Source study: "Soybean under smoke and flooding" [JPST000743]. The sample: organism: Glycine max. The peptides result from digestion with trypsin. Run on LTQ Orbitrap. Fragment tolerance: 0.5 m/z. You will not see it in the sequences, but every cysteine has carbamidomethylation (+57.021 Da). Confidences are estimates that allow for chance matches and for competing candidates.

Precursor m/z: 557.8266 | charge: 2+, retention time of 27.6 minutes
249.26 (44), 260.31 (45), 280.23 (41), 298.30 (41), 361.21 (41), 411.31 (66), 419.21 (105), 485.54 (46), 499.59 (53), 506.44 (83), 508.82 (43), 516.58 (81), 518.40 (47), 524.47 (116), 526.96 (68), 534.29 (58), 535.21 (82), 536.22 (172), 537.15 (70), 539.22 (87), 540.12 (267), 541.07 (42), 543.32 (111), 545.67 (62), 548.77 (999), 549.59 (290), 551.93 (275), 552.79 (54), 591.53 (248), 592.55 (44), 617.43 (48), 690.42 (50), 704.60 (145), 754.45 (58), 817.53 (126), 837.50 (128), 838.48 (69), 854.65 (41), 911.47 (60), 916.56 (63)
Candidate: PTVLIGSSGVGK
Match probability: 99%
Modified residues: none
Theoretical neutral mass: 1113.6394 Da
Share of listed intensity explained: 46%
Backbone bonds with an ion: 6 of 11
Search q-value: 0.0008
Measured neutral mass: 1113.639 Da
Residues whose order the peaks leave open: P1-T2, S7-V10, G11-K12
Annotation:
  534.29 y6
  591.53 y7
  704.60 y8
  817.53 y9
  916.56 y10
  298.30 b3
  411.31 b4
  524.47 b5
  911.47 b10
  280.23 b3-H2O
  506.44 b5-H2O
  548.77 precursor-H2O^2+
  592.55 y7 13C